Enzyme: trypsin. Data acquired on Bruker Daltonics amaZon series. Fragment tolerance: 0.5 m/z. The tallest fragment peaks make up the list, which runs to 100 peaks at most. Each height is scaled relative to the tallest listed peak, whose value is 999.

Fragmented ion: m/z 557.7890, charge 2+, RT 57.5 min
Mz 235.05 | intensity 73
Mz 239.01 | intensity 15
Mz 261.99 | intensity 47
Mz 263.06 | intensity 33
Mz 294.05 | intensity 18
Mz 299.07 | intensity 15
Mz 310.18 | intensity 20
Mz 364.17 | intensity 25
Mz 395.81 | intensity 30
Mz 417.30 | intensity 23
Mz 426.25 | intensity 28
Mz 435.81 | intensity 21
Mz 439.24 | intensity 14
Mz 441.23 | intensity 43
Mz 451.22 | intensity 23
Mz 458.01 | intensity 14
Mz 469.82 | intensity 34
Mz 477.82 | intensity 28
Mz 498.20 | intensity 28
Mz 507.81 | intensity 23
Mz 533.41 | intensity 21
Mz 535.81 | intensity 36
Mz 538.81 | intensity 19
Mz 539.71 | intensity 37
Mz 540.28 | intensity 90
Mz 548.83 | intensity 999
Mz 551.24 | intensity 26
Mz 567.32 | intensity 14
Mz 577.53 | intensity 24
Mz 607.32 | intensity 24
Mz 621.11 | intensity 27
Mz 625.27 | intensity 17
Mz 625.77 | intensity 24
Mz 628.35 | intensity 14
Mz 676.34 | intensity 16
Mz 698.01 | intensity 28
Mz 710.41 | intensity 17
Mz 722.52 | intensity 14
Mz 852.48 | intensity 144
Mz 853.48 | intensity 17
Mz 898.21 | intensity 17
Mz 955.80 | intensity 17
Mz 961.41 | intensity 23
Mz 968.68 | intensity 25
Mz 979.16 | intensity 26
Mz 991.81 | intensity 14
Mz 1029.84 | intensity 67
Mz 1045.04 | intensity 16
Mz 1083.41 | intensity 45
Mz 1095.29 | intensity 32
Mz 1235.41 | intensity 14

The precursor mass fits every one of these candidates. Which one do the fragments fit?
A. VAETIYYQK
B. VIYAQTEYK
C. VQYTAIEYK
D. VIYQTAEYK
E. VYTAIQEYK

The answer is VYTAIQEYK, option E.

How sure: 0.98
Fragment annotation:
| m/z | ion |
|---|---|
| 310.18 | y2 |
| 439.24 | y3 |
| 852.48 | y7 |
| 364.17 | b3 |
| 676.34 | b6 |
| 417.30 | b4-H2O |
| 235.05 | a2 |
| 548.83 | p-H2O++ |
| 853.48 | y7 isotope |